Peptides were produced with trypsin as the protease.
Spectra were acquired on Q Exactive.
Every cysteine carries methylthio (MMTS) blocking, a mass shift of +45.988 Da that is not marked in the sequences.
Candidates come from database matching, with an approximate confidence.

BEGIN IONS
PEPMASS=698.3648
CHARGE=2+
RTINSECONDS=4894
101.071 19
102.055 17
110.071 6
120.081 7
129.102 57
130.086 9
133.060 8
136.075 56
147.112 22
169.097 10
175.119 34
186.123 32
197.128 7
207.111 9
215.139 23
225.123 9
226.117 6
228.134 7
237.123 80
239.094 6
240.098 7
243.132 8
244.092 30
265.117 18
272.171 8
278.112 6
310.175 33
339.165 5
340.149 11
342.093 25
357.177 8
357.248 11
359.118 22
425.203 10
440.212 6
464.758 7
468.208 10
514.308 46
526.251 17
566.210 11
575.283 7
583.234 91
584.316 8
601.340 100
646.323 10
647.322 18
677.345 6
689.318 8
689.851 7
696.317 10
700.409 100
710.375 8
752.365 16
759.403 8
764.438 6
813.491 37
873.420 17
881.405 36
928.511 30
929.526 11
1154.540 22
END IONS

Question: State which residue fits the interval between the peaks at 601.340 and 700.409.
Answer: A difference of 99.069 is observed; it matches valine (V), residue mass 99.068.

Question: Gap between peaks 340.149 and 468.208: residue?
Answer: gap=128.059; residue=glutamine (Q); residue mass=128.059

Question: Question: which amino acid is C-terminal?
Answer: Arginine [R].

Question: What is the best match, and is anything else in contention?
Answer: [Gln->pyro-Glu]-QLDQDIVSPNKR (99%)

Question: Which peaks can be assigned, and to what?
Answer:
101.07,imm Q
175.12,y1
197.13,a2
207.11,b2-H2O
225.12,b2
244.09,internal DQ
340.15,b3
357.18,internal LDQ
359.12,internal DQD
440.21,a4
464.76,y8(2+)
468.21,b4
514.31,y4
566.21,b5-NH3
583.23,b5
584.32,y5-NH3
601.34,y5
689.85,prec-NH3(2+)
696.32,b6
700.41,y6
813.49,y7
928.51,y8